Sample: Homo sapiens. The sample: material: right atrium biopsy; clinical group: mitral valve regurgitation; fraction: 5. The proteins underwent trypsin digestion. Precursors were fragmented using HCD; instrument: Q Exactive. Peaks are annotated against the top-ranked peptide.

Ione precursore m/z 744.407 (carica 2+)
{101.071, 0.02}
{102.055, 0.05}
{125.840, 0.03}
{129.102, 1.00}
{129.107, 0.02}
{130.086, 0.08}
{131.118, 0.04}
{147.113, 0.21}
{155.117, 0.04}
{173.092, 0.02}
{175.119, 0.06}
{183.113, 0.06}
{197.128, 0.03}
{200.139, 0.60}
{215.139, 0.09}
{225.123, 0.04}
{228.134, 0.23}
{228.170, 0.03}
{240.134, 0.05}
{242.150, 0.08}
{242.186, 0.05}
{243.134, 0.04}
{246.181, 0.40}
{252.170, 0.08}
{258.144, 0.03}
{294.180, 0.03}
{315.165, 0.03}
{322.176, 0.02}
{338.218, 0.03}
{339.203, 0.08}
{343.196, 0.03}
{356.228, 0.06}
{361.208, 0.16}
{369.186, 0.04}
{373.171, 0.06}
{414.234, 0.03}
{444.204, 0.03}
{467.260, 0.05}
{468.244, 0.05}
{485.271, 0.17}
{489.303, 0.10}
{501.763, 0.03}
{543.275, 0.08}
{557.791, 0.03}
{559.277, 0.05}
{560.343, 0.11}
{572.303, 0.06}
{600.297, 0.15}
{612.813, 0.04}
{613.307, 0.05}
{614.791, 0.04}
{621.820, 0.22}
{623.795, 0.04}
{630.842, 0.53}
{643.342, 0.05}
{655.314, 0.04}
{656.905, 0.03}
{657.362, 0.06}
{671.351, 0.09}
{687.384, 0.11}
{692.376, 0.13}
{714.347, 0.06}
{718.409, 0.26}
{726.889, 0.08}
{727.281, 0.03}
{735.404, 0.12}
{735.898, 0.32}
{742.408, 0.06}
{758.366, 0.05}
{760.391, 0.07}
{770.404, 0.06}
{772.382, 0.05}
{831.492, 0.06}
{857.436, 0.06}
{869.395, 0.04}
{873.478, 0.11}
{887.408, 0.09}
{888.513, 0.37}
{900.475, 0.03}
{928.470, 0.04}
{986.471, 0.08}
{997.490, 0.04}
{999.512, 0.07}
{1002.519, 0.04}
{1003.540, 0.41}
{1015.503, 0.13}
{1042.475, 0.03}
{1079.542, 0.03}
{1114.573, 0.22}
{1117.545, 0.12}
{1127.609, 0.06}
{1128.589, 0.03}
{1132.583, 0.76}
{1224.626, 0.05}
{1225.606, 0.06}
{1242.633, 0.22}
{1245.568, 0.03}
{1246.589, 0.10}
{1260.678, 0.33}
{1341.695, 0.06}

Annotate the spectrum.
129.10 → y1-H2O
1132.58 → y11
200.14 → a2
630.84 → y12++
1003.54 → y10
246.18 → y2
888.51 → y9
1260.68 → y12
735.90 → prec-NH3++
718.41 → y7
228.13 → b2
1114.57 → y11-H2O
1242.63 → b12
621.82 → b12++
147.11 → y1
485.27 → b4
361.21 → y3
600.30 → b5
735.40 → prec-H2O++
687.38 → y13++
560.34 → y5
489.30 → y4
671.35 → b13++
130.09 → y1-NH3
339.20 → b3-NH3
999.51 → b10
356.23 → b3
770.40 → b7
742.41 → a7
572.30 → a5
1225.61 → b12-NH3
1341.70 → b13
831.49 → y8
857.44 → b8
373.17 → internal-KED
1127.61 → b11
1224.63 → b12-H2O
102.06 → E immonium
613.31 → b12-NH3++
240.13 → internal-KE-H2O
468.24 → b4-NH3
242.19 → internal-LK
467.26 → b4-H2O
928.47 → b9
612.81 → b12-H2O++
343.20 → y3-H2O
900.48 → a9
258.14 → internal-KE
228.17 → y2-H2O
414.23 → internal-AKDV
315.17 → internal-AKD
557.79 → y11-H2O++
338.22 → b3-H2O

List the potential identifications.
NLKEDGISAAKDVK, firm, 99%

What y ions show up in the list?
y1, y2, y3, y4, y5, y7, y8, y9, y10, y11, y12 and y13.

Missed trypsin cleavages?
The count is 2, after K3 and K11.